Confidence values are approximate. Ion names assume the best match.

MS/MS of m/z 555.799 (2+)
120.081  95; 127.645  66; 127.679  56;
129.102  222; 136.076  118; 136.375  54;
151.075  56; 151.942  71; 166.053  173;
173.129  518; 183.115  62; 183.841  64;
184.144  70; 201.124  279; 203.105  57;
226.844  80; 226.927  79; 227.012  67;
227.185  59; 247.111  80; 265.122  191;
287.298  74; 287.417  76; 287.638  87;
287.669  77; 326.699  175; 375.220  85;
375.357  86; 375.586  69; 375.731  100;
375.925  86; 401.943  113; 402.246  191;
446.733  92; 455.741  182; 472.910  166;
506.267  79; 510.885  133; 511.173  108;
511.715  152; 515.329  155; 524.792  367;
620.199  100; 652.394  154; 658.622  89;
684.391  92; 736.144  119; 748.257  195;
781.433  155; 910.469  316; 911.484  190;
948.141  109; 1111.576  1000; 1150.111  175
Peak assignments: {"a2": 173.13, "y7": 910.47, "b2": 201.12, "y3": 402.25, "y7^2+": 455.74, "y5^2+": 326.70, "y4": 515.33, "y6": 781.43, "y5": 652.39, "y7-H2O^2+": 446.73, "b2-H2O": 183.12}
Call: SLEEHIRQV, 0.99
Chemical formula: C47H79N15O16 | Calculated mass: 1109.5829 Da | Bond coverage: 5 of 8 | Protein match: Zinc finger protein 521 (ZNF521, Q96K83) | Taxon: Homo sapiens

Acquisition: Sample organism: Homo sapiens. The sample: strain: SU-DIPG35; material: cultured cells; health: diffuse intrinsic pontine glioma; medium: tumor stem medium; extract: HLA-A2 peptide pull-down (BB7.2); method: Q Exactive Plus, nanoLC-MS/MS DDA. Was there a digestion step? No, the peptides were measured without protease treatment.